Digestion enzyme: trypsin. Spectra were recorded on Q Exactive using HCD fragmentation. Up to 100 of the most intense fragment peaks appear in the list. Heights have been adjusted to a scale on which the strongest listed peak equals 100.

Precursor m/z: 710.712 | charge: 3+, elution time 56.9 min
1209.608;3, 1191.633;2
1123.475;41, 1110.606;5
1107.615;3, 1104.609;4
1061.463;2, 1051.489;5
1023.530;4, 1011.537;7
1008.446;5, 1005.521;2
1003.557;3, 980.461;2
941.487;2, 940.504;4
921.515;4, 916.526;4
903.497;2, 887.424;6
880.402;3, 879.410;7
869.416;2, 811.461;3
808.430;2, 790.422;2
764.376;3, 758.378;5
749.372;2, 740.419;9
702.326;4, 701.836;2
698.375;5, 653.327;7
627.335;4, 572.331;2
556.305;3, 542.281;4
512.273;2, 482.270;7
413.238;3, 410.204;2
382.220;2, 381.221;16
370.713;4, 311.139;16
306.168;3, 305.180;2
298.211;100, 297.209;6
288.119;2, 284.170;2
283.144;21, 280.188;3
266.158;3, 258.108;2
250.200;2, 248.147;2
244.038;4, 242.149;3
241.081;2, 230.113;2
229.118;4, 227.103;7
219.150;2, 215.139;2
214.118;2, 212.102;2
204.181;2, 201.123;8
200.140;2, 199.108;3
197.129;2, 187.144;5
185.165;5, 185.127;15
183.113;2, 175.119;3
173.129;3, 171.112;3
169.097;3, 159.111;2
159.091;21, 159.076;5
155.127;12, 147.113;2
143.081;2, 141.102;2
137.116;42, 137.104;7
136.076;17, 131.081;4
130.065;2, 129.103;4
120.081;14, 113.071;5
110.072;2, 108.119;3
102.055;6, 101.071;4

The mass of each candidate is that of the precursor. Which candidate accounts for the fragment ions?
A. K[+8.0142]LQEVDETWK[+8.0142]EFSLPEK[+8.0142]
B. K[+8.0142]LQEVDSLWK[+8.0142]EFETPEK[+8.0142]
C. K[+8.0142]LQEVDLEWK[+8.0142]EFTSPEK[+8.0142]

K[+8.0142]LQEVDSLWK[+8.0142]EFETPEK[+8.0142], listed as B.

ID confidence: 0.99
Marked peaks:
m/z 155.127: y1 +K[+8.0142]
m/z 284.170: y2 +E
m/z 381.221: y3 +P
m/z 482.270: y4 +T
m/z 758.378: y6 +FE
m/z 887.424: y7 +E
m/z 1023.530: y8 +K[+8.0142]
m/z 512.273: y8^2
m/z 1209.608: y9 +W
m/z 250.200: b2 +K[+8.0142]L
m/z 808.430: b7
m/z 921.515: b8 +L
m/z 137.116: y1-18
m/z 266.158: y2-18
m/z 869.416: y7-18
m/z 1005.521: y8-18
m/z 790.422: b7-18
m/z 903.497: b8-18
m/z 101.071: imm(Q)
m/z 102.055: imm(E)
m/z 120.081: imm(F)
m/z 159.091: imm(W)